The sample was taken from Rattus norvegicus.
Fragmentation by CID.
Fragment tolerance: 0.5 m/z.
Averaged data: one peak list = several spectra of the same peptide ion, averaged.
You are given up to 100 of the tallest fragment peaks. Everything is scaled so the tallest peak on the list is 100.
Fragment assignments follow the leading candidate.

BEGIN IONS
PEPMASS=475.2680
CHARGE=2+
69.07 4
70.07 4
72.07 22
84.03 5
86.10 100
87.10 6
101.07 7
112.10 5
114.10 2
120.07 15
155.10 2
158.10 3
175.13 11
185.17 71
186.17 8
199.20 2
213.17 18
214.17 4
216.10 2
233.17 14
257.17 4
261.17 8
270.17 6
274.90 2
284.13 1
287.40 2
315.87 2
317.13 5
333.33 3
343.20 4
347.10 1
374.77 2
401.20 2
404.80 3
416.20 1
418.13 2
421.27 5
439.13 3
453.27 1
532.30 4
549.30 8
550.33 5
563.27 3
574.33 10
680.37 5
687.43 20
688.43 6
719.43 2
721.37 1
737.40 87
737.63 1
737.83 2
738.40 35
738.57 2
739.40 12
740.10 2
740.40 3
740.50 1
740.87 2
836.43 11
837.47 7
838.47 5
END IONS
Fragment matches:
| m/z | ion |
|---|---|
| 72.07 | imm V |
| 120.07 | imm F |
| 158.10 | y1-NH3 |
| 175.13 | y1 |
| 185.17 | a2 |
| 213.17 | b2 |
| 257.17 | y2-NH3 |
| 270.17 | b3 |
| 401.20 | b4 |
| 421.27 | y3 |
| 532.30 | y4-NH3 |
| 549.30 | y4 |
| 680.37 | y5 |
| 719.43 | y6-H2O |
| 737.40 | y6 |
| 836.43 | y7 |
| 837.47 | y7 13C |
Top candidate: IVGMQFVR, very strong, 99%
Modified residues: none
Molecular formula: C43H72N12O10S
Bond coverage: 6 of 7
Protein match: Dihydropyrimidine dehydrogenase [NADP(+)] (Dpyd, O89000)
Location: 403-410
Taxon: Rattus norvegicus
Order taken from the database: F6-V7